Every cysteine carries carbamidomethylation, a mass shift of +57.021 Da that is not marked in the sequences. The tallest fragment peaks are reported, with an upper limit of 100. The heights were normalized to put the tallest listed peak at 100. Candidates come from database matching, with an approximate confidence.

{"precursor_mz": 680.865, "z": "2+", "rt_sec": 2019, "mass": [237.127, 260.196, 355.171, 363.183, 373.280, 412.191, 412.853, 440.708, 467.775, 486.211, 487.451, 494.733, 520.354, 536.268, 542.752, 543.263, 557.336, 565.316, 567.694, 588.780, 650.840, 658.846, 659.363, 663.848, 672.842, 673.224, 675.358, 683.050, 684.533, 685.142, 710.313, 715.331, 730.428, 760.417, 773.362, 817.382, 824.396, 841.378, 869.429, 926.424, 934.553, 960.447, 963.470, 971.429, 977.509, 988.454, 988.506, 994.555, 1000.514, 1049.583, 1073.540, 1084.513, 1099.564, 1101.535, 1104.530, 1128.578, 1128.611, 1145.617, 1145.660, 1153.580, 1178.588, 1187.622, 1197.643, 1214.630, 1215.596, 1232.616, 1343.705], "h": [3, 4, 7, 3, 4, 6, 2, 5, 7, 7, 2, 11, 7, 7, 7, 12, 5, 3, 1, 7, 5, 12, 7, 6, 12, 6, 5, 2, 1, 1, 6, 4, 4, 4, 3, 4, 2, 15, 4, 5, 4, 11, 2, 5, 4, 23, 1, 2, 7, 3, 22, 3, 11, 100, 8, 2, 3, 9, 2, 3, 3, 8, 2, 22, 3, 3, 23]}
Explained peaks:
b9: 1101.54
b8: 988.45
a9: 1073.54
b10: 1214.63
b7: 841.38
b8++: 494.73
y9: 1145.62
b8-NH3++: 486.21
b9-NH3++: 542.75
y4: 520.35
b7-H2O++: 412.19
b8-NH3: 971.43
y3: 373.28
y6-NH3: 760.42
y2: 260.20
int(PDRQEF): 773.36
b9-NH3: 1084.51
y9-NH3: 1128.61
Plausible peptides: {"NTPDRQEFIIK": "very high"}
Bonds covered: 5 of 10
From protein: DNA topoisomerase (ATP-hydrolyzing) (SAMN05444388_105218, A0A1M5P320)
Protein's organism: Flavobacterium johnsoniae
Measured neutral mass: 1359.715 Da

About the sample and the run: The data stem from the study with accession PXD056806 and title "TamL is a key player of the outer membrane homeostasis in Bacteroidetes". Species of origin: Flavobacterium johnsoniae. Experimental condition: medium: CYE medium. The peptides come from proteins digested with trypsin. Tandem mass spectra were obtained on timsTOF Pro.